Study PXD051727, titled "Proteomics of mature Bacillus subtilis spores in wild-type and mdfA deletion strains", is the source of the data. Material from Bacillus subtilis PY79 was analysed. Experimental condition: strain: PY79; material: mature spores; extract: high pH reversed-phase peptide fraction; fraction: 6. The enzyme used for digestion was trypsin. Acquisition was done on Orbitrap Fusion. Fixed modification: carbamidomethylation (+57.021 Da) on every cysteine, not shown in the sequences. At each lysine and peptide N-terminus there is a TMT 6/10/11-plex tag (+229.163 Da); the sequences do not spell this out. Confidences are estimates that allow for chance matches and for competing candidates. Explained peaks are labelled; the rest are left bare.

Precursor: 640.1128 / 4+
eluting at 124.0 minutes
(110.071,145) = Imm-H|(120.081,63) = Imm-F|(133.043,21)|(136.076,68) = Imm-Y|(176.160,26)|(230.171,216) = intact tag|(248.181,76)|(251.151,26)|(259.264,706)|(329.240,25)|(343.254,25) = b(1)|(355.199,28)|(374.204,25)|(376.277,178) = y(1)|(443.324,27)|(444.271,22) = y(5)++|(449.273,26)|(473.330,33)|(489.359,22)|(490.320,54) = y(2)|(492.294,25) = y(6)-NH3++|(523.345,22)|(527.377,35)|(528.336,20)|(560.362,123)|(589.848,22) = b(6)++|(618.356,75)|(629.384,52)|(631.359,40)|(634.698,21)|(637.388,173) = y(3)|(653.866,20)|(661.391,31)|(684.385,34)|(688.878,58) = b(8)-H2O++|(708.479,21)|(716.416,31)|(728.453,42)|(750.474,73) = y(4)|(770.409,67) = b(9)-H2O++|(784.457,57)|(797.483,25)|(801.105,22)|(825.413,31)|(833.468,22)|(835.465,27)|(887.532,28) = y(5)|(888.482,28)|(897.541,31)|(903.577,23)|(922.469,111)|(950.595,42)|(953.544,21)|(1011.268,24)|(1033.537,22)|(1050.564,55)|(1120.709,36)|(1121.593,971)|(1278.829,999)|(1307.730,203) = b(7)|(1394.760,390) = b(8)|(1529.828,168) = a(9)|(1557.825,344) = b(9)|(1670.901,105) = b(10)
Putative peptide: LKEEGYESYLHLFNK
Probability: 99%
Chemical formula: C111[13C]12H188N23[15N]3O32 | Mass error: +1.0 ppm | Share of listed intensity explained: 37% | Bonds covered: 10 of 14 | Protein: Peptide methionine sulfoxide reductase MsrB (msrB, P54155) | Location: 129-143 | Organism: Bacillus subtilis | Precursor neutral mass: 2556.422 Da